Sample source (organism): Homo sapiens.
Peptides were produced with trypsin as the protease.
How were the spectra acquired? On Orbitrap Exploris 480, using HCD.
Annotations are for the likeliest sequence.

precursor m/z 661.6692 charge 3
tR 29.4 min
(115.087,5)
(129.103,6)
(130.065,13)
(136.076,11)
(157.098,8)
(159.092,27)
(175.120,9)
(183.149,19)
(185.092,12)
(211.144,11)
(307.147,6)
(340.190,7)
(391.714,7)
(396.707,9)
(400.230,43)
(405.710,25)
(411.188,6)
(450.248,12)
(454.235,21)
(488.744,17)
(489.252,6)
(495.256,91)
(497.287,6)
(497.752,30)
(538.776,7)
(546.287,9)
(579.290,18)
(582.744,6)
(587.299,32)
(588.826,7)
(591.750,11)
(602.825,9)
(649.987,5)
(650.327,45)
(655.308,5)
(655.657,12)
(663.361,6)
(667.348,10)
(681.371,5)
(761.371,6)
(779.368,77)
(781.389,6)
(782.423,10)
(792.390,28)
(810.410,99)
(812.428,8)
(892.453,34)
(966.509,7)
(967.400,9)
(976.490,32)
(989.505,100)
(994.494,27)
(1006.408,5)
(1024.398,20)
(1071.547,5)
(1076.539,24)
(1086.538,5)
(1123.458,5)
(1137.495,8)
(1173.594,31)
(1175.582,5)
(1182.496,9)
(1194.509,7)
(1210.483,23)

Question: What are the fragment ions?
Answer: y1 +R 175.12, y3 +FQ 450.25, y4 +E 579.29, y5 +A 650.33, y6 +E 779.37, y7 +L 892.45, y8 +P 989.51, y8++ 495.26, y9 +S 1076.54, y9++ 538.78, y10 +P 1173.59, y10++ 587.30, y14++ 792.39, b3 +KRD 400.23, b4 +P 497.29, b6 +PS 681.37, b7 +E 810.41, b7++ 405.71, b8++ +P 454.24, b9 +S 994.49, b9++ 497.75, b11++ +PL 602.83, b12++ +E 667.35, b6-H2O 663.36, b7-H2O++ 396.71, b9-H2O 976.49, b9-H2O++ 488.74, PS-CO internal 157.10, PL-CO internal 183.15, PS internal 185.09, PL internal 211.14, PLE internal 340.19, PPSE internal 411.19

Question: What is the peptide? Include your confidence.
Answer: KRDPPSEPSPLEAEFQR, confident, 99%

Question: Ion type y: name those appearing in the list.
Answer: y1, y3, y4, y5, y6, y7, y8, y9, y10 and y14.

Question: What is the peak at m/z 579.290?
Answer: At m/z 579.290 the ion is y4, which denotes the last 4 residues (EFQR), charge 1+.